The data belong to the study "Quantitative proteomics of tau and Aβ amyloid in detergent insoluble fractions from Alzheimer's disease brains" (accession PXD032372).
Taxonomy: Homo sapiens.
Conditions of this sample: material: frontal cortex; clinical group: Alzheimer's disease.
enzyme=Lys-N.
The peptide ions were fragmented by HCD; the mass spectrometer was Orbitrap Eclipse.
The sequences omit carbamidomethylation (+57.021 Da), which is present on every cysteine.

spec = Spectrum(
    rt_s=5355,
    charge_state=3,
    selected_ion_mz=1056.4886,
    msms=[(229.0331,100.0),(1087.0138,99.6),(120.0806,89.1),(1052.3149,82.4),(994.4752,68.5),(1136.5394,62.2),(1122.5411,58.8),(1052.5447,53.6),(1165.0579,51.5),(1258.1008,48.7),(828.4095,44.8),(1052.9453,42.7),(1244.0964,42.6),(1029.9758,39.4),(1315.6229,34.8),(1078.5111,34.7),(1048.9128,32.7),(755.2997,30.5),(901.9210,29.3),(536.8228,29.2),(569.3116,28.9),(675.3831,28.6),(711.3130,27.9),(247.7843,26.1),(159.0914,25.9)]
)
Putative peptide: RISPDRVYINYYDM(ox)NAANVGWNNSTFA [90%]
Theoretical neutral mass: 3166.4567 Da
Matched intensity: 51%
Bond coverage: 9 of 26
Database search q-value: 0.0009
Protein: Macrophage migration inhibitory factor (MIF, P14174)
Location: 89-115
Protein's organism: Homo sapiens
Stretches of unproven order: R1-D5, R6-D13, N15-A16, N22-A27
Identified fragments:
mz,ion
120.0806,imm F
159.0914,imm W
569.3116,b5
828.4095,b13 2+
901.9210,b14 2+
994.4752,b16 2+
1029.9758,b17 2+
1078.5111,b18-NH3 2+
1087.0138,b18 2+
1136.5394,b19 2+
1165.0579,b20 2+
1258.1008,b21 2+